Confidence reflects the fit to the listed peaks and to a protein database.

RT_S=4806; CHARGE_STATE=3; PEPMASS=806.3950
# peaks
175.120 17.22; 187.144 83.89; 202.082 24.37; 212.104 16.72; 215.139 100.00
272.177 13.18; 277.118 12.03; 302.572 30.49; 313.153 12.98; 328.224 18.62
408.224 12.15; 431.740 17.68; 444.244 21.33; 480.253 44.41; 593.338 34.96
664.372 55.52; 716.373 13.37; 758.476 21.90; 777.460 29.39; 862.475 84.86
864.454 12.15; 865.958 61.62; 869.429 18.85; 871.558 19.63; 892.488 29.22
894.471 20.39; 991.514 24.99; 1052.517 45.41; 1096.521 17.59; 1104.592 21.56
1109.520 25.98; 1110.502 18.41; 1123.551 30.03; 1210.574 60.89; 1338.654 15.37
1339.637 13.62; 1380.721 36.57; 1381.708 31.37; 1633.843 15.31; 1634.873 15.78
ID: TTQLLASSNYQSAC[Carbamidomethyl]DLALSAFR (99%)
Calculated monoisotopic mass: 2416.1693 Da; Error: -2.5 ppm; Protein: Nephrocystin 3-like N-terminal domain-containing protein (ASPBRDRAFT_211648, A0A1L9U3L0); Location: 1709-1730; Taxon: Aspergillus brasiliensis; Residues whose order the peaks leave open: T1-L4, L5-Y10, S19-F21
Annotation: 175.120 = y1+ | 313.153 = b3-H2O+ | 444.244 = b4+ | 480.253 = y4+ | 593.338 = y5+ | 664.372 = y6+ | 777.460 = y7+ | 892.488 = y8+ | 1052.517 = y9+ | 1123.551 = y10+ | 1210.574 = y11+ | 1338.654 = y12+
Likely also present: TILWNGPPGVFELEPFANGTKK/3 at m/z 805.76, with 215.139 = b2+ | 328.224 = b3+ | 862.475 = y8+ | 991.514 = y9+ | 1380.721 = y12+ | 1633.843 = y15+

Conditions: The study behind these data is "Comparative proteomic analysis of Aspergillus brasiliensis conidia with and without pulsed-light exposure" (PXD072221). The sample under study is from Aspergillus brasiliensis CBS 101740. Conditions of this sample: strain: CBS 101740; material: conidia; treatment: pulsed light; dose: 1.24 J/cm2. Cleaved with trypsin. Analysis was carried out on Q Exactive HF.